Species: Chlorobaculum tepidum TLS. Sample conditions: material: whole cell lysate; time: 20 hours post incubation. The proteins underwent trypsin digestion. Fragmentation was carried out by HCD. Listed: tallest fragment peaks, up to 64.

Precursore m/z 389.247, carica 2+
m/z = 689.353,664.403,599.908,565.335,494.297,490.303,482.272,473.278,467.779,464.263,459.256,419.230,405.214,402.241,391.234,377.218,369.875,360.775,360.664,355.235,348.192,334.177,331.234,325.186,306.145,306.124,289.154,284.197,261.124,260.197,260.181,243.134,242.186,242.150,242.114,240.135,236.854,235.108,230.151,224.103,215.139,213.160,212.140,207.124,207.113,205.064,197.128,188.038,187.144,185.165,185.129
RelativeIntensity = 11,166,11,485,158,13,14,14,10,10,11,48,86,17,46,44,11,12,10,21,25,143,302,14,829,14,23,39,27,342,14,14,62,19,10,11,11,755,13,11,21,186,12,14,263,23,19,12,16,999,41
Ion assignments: 260.197 = y2, 331.234 = y3, 494.297 = y4, 565.335 = y5, 664.403 = y6, 213.160 = b2, 284.197 = b3, 242.186 = y2-H2O, 185.165 = a2, 185.129 = int. AL, 207.113 = int. AY-CO, 235.108 = int. AY, 306.145 = int. AYA, 334.177 = int. VAY, 348.192 = int. YAL, 405.214 = int. VAYA, 419.230 = int. AYAL
Putative IDs:
1. LVAYALK (99%)
Modifications: none; Monoisotopic mass: 776.4796 Da; Intensity explained: 90%; Bond coverage: 5 of 6; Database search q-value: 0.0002; Species: Chlorobaculum tepidum; Observed mass: 776.479 Da